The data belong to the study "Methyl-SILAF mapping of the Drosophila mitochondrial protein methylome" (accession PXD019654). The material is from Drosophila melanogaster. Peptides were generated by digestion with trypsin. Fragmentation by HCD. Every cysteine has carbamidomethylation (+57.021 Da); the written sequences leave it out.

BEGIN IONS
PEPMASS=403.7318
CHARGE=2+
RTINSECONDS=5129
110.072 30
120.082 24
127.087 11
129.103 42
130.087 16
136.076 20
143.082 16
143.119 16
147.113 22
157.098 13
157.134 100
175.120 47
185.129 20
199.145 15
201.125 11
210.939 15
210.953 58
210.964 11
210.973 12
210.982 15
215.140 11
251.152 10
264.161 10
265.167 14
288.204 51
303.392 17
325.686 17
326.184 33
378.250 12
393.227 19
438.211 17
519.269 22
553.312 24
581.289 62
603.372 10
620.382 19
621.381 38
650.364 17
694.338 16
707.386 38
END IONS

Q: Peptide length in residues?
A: 8 residues.

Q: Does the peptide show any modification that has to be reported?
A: The answer is no.

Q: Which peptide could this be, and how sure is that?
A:
- VGPNLHGL (0.95)

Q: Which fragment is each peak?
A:
a_2+: 129.10
y_7+: 707.39
y_3+: 326.18
H immonium: 110.07
y_5+: 553.31
int(PNLHG): 519.27
y_6+: 650.36
y_6++: 325.69
b_2+: 157.10